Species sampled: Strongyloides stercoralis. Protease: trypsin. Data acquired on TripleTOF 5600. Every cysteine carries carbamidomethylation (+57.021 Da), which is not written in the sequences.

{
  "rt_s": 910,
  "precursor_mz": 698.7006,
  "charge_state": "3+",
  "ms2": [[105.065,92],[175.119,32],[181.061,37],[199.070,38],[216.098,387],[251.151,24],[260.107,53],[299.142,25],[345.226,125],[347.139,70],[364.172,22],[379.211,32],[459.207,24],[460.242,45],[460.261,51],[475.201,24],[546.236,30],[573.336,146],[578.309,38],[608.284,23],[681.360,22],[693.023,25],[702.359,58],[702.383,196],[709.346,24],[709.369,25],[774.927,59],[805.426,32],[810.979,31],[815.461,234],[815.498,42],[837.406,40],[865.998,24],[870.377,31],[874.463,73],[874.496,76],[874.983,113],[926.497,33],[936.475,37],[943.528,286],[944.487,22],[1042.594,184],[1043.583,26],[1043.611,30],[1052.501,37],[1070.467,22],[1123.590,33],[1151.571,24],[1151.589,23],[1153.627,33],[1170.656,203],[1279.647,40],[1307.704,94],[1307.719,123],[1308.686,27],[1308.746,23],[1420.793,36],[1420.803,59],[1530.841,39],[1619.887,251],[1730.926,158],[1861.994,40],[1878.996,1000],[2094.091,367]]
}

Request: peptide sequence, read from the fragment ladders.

The precursor at m/z 698.7006, charge 3+, has a neutral mass of 2093.080 Da.

y series from the C-terminal end, starting value H2O + H+ (19.018):
y1 175.119: +156.101 = R
y3 345.226: +170.107 = a gap consistent with A + V, or G + L/I
y5 573.336: +228.110 = a gap consistent with D + L/I, or E + V, or M + P
y6 702.383: +129.047 = E
y7 815.461: +113.078 = L/I
y8 943.528: +128.067 = Q
y9 1042.594: +99.066 = V
y10 1170.656: +128.062 = Q
y11 1307.704: +137.048 = H
y12 1420.793: +113.089 = L/I
y14 1619.887: +199.094 = a gap consistent with A + Q
y16 1878.996: +259.109 = a gap consistent with C(+57.02) + V, or M + Q
Going from the last y ion to the whole peptide (MH+): 215.09 = a gap consistent with N + T, or Q + S

b ladder, starting at 1.007 for a proton, read from the N-terminus:
b2 216.098: +215.091 = a gap consistent with N + T, or Q + S
b3 347.139: +131.041 = M
b4 475.201: +128.062 = Q
b5 546.236: +71.035 = A
b? 1052.501: +506.265 = a stretch that the mass alone does not identify
b? 1151.571: +99.070 = V

Joining the ladders at b 546.236 and y 1420.793: 128.07 = Q

Partial sequence: <gap 215.091>MQAQLHQVQLE<gap 228.110><gap 170.107>R. L is written for L/I.

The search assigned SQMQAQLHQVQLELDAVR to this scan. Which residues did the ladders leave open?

The gap of 215.091 is SQ, calculated 215.091.
The gap of 228.110 is LD, calculated 228.111.
The gap of 170.107 is AV, calculated 170.106.
Total: 2093.069 Da calculated, 2093.080 Da from the precursor.

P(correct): 99%
Marked peaks:
m/z 175.119: y1
m/z 199.070: b2-17
m/z 216.098: b2
m/z 251.151: internal-LH
m/z 260.107: internal-QM
m/z 345.226: y3
m/z 347.139: b3
m/z 379.211: internal-QLH
m/z 459.207: internal-QMQA
m/z 475.201: b4
m/z 546.236: b5
m/z 573.336: y5
m/z 693.023: precursor-17^3
m/z 702.383: y6
m/z 774.927: y13^2
m/z 815.461: y7
m/z 874.463: y15^2
m/z 926.497: y8-17
m/z 943.528: y8
m/z 1042.594: y9
m/z 1052.501: b9
m/z 1151.571: b10
m/z 1153.627: y10-17
m/z 1170.656: y10
m/z 1307.704: y11
m/z 1420.793: y12
m/z 1530.841: y13-18
m/z 1619.887: y14
m/z 1730.926: y15-17
m/z 1861.994: y16-17
m/z 1878.996: y16
m/z 2094.091: precursor